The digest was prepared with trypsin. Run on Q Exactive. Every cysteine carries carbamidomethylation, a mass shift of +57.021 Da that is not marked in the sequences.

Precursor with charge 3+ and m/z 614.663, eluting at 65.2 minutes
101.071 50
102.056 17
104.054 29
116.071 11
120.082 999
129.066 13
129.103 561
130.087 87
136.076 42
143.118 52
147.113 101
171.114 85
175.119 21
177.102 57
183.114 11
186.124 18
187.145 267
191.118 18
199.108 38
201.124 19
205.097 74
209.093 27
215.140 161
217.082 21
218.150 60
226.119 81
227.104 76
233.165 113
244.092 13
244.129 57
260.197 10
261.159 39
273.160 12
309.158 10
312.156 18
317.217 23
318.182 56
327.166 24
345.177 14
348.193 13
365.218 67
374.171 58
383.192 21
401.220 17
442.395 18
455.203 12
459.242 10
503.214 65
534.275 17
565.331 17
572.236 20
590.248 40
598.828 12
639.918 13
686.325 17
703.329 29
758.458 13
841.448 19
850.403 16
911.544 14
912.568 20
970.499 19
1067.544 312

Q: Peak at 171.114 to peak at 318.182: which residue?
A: The residue matching the gap of 147.068 is phenylalanine (F), residue mass 147.068.

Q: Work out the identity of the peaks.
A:
m/z 147.113: y(1) +K
m/z 218.150: y(2) +A
m/z 365.218: y(3) +F
m/z 183.114: y(3)^2
m/z 565.331: y(5) +SI
m/z 841.448: y(7) +FE
m/z 970.499: y(8) +E
m/z 1067.544: y(9) +P
m/z 534.275: y(9)^2
m/z 171.114: b(2) +LG
m/z 318.182: b(3) +F
m/z 129.103: y(1)-H2O
m/z 130.087: y(1)-NH3
m/z 201.124: y(2)-NH3
m/z 348.193: y(3)-NH3
m/z 143.118: a(2)
m/z 177.102: int GF-CO
m/z 187.145: int IT-CO
m/z 199.108: int PE-CO
m/z 205.097: int GF
m/z 209.093: int PE-H2O
m/z 215.140: int IT
m/z 217.082: int TD
m/z 227.104: int PE
m/z 233.165: int FI-CO
m/z 244.129: int DK
m/z 261.159: int FI
m/z 327.166: int TDK-H2O
m/z 345.177: int TDK
m/z 374.171: int PEF
m/z 503.214: int PEFE
m/z 590.248: int PEFES
m/z 703.329: int PEFESI
m/z 102.056: immonium E
m/z 120.082: immonium F

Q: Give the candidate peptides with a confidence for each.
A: {"LGFITDKPEFESIFAK": "near certain, 99%"}

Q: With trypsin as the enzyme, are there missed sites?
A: Missed cleavages: none.